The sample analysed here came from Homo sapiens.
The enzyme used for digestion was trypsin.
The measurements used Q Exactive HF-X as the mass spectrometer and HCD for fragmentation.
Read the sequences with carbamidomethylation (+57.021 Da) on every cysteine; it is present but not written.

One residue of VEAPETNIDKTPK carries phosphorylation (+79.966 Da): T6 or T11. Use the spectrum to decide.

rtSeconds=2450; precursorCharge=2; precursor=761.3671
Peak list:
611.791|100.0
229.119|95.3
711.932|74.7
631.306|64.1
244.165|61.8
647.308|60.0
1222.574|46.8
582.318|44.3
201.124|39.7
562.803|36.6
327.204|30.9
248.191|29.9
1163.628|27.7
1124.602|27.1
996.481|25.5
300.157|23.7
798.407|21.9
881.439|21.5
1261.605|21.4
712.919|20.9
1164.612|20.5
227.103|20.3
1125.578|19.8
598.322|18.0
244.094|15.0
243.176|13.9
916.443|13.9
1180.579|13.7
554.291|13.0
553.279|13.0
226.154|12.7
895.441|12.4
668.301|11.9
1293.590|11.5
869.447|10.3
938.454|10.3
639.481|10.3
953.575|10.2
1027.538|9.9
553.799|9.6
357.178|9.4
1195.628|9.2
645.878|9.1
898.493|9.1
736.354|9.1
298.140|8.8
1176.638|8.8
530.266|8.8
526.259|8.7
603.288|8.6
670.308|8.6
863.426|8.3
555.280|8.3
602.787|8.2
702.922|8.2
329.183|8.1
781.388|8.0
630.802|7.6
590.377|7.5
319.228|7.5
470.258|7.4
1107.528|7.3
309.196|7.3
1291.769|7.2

The fragment evidence, y(4) at 553.279, y(5) at 668.301 and y(7) at 895.441, agrees with T11 but not with T6. The modification lies on T11, hence VEAPETNIDKT[+79.9663]PK.

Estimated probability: 99%
Peak identities: 611.791 = y(10)^2 | 229.119 = b(2) | 244.165 = y(2) | 647.308 = y(11)^2 | 1222.574 = y(10) | 201.124 = a(2) | 562.803 = y(10)-H3PO4^2 | 327.204 = y(3)-H3PO4 | 1124.602 = y(10)-H3PO4 | 996.481 = y(8) | 300.157 = b(3) | 227.103 = internal PE | 598.322 = y(11)-H3PO4^2 | 1180.579 = b(11)-H3PO4 | 553.279 = y(4) | 226.154 = y(2)-H2O | 895.441 = y(7) | 668.301 = y(5) | 1293.590 = y(11) | 1027.538 = y(9)-H3PO4 | 1195.628 = y(11)-H3PO4 | 898.493 = y(8)-H3PO4 | 298.140 = internal EAP | 526.259 = b(5) | 603.288 = y(10)-H2O^2 13C | 670.308 = internal PETNID | 555.280 = internal PETNI | 602.787 = y(10)-H2O^2 | 329.183 = internal TNI | 781.388 = y(6) | 1107.528 = y(9)-H2O